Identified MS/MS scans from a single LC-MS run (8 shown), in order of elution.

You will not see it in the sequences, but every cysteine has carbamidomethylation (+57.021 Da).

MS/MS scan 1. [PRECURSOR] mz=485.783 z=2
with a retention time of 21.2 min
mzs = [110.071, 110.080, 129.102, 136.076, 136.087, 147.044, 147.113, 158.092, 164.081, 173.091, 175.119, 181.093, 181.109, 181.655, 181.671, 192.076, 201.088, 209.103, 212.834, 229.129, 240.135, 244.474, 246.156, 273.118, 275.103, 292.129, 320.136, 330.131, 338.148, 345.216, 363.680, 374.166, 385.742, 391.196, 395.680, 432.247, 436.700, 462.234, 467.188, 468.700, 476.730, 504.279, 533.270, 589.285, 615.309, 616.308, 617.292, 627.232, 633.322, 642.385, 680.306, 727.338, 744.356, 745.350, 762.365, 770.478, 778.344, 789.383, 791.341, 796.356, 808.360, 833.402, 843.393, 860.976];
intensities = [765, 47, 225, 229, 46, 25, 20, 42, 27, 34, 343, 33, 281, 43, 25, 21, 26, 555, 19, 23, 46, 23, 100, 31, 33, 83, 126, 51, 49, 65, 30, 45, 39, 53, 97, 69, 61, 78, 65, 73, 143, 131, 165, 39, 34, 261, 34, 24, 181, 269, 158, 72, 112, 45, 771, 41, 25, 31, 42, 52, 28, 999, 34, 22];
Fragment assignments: 129.102 -> y1-H2O, 147.113 -> y1, 173.091 -> a2, 201.088 -> b2, 345.216 -> y3, 385.742 -> y7^2, 432.247 -> y4, 642.385 -> y6, 770.478 -> y7
Best match: AEKPISPTK
Confidence: probable, 90%
Explained intensity: 10% | Cleavages seen: 5 of 8 | From protein: Hydroxymycolate synthase MmaA4 (mmaA4, Q79FX8)
Further peaks fit a co-eluting peptide: HAEEITDR (2+), giving 175.119 -> y1, 209.103 -> b2, 338.148 -> b3, 391.196 -> y3, 467.188 -> b4, 504.279 -> y4, 633.322 -> y5, 762.365 -> y6, 833.402 -> y7

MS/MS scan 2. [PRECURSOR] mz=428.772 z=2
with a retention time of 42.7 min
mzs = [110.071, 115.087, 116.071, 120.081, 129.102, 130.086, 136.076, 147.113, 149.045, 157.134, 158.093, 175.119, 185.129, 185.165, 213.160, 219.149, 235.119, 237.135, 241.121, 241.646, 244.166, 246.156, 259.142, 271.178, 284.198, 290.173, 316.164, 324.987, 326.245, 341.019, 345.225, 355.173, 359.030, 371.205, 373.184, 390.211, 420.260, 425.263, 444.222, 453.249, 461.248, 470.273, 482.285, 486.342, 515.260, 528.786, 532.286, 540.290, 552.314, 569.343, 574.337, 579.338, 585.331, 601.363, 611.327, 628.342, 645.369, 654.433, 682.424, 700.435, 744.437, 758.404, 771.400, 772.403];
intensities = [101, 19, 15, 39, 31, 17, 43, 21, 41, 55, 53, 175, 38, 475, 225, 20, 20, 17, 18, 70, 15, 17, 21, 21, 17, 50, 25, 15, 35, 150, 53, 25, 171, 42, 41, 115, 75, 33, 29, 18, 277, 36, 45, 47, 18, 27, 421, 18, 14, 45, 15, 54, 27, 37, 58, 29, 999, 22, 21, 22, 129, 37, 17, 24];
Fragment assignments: 158.093 -> y1-NH3, 175.119 -> y1, 271.178 -> y2-NH3, 371.205 -> b3, 420.260 -> prec-NH3^2, 453.249 -> b4-NH3, 470.273 -> b4, 486.342 -> y4, 552.314 -> b5-NH3, 569.343 -> b5, 601.363 -> y5, 654.433 -> a6, 682.424 -> b6, 700.435 -> y6
Best match: RVDVVLR
Confidence: probable, 90%
Explained intensity: 13% | Cleavages seen: 6 of 6

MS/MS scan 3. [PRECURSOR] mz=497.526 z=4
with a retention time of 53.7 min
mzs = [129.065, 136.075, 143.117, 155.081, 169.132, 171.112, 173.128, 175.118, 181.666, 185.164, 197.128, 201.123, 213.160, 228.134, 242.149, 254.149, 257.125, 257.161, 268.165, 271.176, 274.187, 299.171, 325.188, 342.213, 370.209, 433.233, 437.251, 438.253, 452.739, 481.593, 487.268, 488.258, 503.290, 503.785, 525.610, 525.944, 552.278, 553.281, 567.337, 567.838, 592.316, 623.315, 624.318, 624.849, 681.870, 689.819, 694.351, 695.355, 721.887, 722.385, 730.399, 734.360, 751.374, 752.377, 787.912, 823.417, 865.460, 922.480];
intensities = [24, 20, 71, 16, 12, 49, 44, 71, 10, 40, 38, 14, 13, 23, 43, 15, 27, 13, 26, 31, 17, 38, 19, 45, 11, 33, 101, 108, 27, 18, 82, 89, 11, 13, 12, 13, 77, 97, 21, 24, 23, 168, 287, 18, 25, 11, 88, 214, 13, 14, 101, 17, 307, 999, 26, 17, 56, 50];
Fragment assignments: 175.118 -> y1, 185.164 -> a2, 213.160 -> b2, 271.176 -> y2-NH3, 487.268 -> y13^3, 503.290 -> y9^2, 525.610 -> y14^3, 525.944 -> y14^3 isotope, 567.337 -> y10^2, 567.838 -> y10^2 isotope, 592.316 -> y16^3, 624.849 -> y11^2, 681.870 -> y12^2, 721.887 -> y13-NH3^2, 722.385 -> y13-NH3^2 isotope, 730.399 -> y13^2, 787.912 -> y14^2
Best match: LVSLDPNDKVNGRPHGLR
Confidence: probable, 90%
Explained intensity: 14% | Cleavages seen: 8 of 17 | From protein: Glutamate synthase [NADPH] large chain (gltB, P96218)

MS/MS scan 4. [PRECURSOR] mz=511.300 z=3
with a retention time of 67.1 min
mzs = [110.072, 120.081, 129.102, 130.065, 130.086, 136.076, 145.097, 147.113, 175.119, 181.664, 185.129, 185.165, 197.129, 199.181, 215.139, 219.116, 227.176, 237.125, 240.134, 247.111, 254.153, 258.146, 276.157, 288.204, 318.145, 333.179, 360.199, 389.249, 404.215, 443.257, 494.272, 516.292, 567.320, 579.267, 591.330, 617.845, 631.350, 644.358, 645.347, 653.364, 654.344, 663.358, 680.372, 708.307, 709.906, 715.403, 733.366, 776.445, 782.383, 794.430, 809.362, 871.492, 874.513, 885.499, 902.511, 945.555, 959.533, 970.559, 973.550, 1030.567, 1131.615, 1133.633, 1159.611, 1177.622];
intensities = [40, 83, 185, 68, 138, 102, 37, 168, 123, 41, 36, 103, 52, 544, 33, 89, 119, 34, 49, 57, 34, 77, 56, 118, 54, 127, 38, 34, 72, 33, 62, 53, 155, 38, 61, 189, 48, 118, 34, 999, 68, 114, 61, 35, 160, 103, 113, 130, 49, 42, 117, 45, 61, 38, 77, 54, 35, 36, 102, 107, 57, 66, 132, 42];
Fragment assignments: 129.102 -> y1-H2O, 130.086 -> y1-NH3, 136.076 -> immonium Y, 147.113 -> y1, 185.129 -> int IA, 197.129 -> int TL-H2O, 199.181 -> a2, 215.139 -> int TL, 227.176 -> b2, 258.146 -> y2-H2O, 276.157 -> y2, 333.179 -> y3, 404.215 -> y4, 567.320 -> y10^2, 617.845 -> y11^2, 644.358 -> y12-H2O^2, 653.364 -> y12^2, 709.906 -> y13^2, 715.403 -> y7, 1133.633 -> y10
Best match: LIATYVRPTLAGEK
Confidence: confident, 99%
Explained intensity: 55% | Cleavages seen: 9 of 13 | From protein: Probable acyl-CoA dehydrogenase FadE13 (fadE13, O86319)
Further peaks fit a co-eluting peptide: M(+15.99)VLFGQVGR (2+), giving 175.119 -> y1, 247.111 -> b2, 360.199 -> b3, 516.292 -> y5, 663.358 -> y6, 776.445 -> y7

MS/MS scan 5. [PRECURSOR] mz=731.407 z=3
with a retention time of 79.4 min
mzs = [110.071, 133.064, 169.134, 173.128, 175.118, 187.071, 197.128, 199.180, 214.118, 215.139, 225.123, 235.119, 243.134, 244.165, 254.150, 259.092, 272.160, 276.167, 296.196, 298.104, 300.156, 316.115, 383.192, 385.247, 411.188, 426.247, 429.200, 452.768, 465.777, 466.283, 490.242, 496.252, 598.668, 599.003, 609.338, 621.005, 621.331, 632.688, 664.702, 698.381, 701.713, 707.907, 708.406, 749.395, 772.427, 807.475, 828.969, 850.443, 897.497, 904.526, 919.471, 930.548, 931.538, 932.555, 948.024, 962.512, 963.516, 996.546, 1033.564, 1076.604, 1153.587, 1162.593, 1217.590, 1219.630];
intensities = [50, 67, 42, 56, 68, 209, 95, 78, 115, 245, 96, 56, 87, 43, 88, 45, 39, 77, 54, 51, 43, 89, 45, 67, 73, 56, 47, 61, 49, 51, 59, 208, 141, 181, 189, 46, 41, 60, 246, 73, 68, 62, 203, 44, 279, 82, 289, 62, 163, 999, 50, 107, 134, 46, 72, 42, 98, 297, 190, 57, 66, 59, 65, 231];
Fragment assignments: 110.071 -> immonium H, 173.128 -> a2, 175.118 -> y1, 276.167 -> y2, 664.702 -> y17^3, 698.381 -> y18^3, 707.907 -> y12^2, 772.427 -> y13^2, 828.969 -> y14^2, 897.497 -> y15^2, 948.024 -> y16^2, 996.546 -> y17^2
Best match: VTPTHIETLLRPSLQTETR
Confidence: probable, 90%
Explained intensity: 24% | Cleavages seen: 9 of 18 | From protein: Probable pyruvate, phosphate dikinase PpdK (ppdK, O06579)
Further peaks fit a co-eluting peptide: ELGEEPVVLGTYR (2+), giving 243.134 -> b2, 300.156 -> b3, 429.200 -> b4, 496.252 -> y4, 609.338 -> y5, 708.406 -> y6, 807.475 -> y7, 904.526 -> y8, 1033.564 -> y9, 1219.630 -> y11

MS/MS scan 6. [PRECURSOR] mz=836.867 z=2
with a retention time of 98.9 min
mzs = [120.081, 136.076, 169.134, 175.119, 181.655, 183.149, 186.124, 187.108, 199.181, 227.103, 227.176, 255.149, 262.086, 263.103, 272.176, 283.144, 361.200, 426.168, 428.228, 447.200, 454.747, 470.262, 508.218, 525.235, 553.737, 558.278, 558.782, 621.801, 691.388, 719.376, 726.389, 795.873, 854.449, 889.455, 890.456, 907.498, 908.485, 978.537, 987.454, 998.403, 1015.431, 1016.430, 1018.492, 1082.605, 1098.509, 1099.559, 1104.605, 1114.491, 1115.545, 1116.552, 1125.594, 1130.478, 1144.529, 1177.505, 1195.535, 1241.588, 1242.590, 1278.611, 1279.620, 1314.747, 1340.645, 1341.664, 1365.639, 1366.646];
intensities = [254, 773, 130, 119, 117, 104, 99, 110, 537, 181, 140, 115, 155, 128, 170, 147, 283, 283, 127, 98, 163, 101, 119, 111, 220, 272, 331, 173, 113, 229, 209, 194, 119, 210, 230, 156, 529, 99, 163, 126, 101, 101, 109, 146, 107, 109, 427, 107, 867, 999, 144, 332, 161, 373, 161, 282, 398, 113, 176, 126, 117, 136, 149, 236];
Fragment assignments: 120.081 -> immonium F, 136.076 -> immonium Y, 175.119 -> y1, 272.176 -> a2, 361.200 -> y2, 508.218 -> y7-H2O^2, 525.235 -> b4-H2O, 1016.430 -> b8-H2O, 1130.478 -> y8
Best match: WLDQPCSFYDWR
Confidence: probable, 90%
Explained intensity: 16% | Cleavages seen: 3 of 11
Further peaks fit a co-eluting peptide: LIQAGHAYTGGGDVYFDVLSYPEYGQLSGHK (4+), giving 227.176 -> b2, 428.228 -> y4, 691.388 -> b7, 726.389 -> y7, 854.449 -> b8, 889.455 -> y8, 1018.492 -> y9, 1115.545 -> y10, 1241.588 -> b13, 1278.611 -> y11, 1365.639 -> y12

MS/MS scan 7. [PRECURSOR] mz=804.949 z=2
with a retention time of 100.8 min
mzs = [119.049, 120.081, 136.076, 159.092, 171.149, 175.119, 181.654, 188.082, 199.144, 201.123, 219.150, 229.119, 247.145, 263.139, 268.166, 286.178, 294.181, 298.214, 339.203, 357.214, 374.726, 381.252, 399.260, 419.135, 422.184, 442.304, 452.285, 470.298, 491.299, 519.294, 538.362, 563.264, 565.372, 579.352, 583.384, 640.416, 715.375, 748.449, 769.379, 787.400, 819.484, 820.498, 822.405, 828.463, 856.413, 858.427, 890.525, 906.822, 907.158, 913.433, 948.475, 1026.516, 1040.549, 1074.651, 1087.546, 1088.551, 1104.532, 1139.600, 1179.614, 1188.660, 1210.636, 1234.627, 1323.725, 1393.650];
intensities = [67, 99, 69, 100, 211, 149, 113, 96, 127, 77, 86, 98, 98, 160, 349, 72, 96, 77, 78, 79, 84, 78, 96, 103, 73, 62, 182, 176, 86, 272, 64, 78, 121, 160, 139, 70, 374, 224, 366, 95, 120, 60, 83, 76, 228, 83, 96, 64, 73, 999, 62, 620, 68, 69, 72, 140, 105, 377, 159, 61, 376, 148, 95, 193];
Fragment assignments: 175.119 -> y1, 268.166 -> b3-H2O, 286.178 -> b3, 298.214 -> int LLA, 381.252 -> b4-H2O, 399.260 -> b4, 422.184 -> y3, 442.304 -> a5, 452.285 -> b5-H2O, 470.298 -> b5, 565.372 -> b6-H2O, 583.384 -> b6, 769.379 -> y6, 856.413 -> y7, 913.433 -> y8, 1026.516 -> y9, 1139.600 -> y10, 1210.636 -> y11, 1323.725 -> y12
Best match: ATLLALLGSPHLCSR
Confidence: confident, 99%
Explained intensity: 48% | Cleavages seen: 9 of 14 | From protein: Phosphoribosylformylglycinamidine synthase subunit PurL (purL, P9WHL7)

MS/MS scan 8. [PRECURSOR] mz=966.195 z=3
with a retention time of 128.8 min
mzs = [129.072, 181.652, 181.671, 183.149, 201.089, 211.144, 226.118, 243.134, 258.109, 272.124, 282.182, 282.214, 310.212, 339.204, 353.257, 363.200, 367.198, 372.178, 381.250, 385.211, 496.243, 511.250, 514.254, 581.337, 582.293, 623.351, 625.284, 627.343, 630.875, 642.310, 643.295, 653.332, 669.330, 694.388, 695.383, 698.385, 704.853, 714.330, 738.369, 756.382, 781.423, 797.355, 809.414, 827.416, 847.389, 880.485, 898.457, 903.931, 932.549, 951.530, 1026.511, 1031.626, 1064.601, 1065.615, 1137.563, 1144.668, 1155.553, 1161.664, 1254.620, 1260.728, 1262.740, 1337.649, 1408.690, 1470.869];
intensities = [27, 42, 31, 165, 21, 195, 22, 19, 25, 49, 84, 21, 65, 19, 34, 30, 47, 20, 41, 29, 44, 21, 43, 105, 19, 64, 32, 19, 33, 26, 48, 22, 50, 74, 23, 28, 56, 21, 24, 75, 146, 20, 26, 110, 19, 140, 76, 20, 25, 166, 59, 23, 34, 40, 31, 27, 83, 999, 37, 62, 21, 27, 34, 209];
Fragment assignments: 183.149 -> int PL-CO, 201.089 -> b2, 211.144 -> int PL, 243.134 -> int LE, 258.109 -> int QE, 272.124 -> b3, 282.182 -> int APL, 310.212 -> int PLV, 363.200 -> y3, 367.198 -> b4-H2O, 372.178 -> int LEE, 381.250 -> int APLV, 385.211 -> b4, 496.243 -> b5-H2O, 514.254 -> b5, 581.337 -> y11^2, 623.351 -> y5, 625.284 -> b6-H2O, 630.875 -> y12^2, 643.295 -> b6, 694.388 -> y6, 738.369 -> b7-H2O, 756.382 -> b7, 781.423 -> y7, 809.414 -> b8-H2O, 827.416 -> b8, 880.485 -> y8, 898.457 -> b9, 951.530 -> y9, 1026.511 -> b10, 1064.601 -> y10, 1155.553 -> b11, 1161.664 -> y11, 1254.620 -> b12, 1260.728 -> y12, 1337.649 -> b13-H2O, 1408.690 -> b14-H2O, 1470.869 -> y14
Best match: EAALEELAAQEVTAPLVPLAVSAFLTSR
Confidence: confident, 99%
Explained intensity: 83% | Cleavages seen: 21 of 27 | From protein: Polyketide synthase Pks13 (pks13, I6X8D2)

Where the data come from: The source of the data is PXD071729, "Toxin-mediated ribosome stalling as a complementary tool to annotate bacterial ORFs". Organism: Mycobacterium tuberculosis H37Rv. The study uses induction of the ribosome-stalling toxin VapC4 in Mycobacterium tuberculosis to find newly synthesized proteins and help annotate open reading frames. A vapC4 expression plasmid was induced (or not) with anhydrotetracycline in a parental strain and a vapBC4 deletion strain, and nascent proteins were labelled and enriched. Cultures induced with anhydrotetracycline 36 h, labelled with azidohomoalanine 12 h; newly synthesized proteins captured on alkyne click-chemistry resin, on-column trypsin digestion; label-free LC-MS/MS on Orbitrap Eclipse. Enzyme: trypsin. Acquired on Orbitrap Eclipse.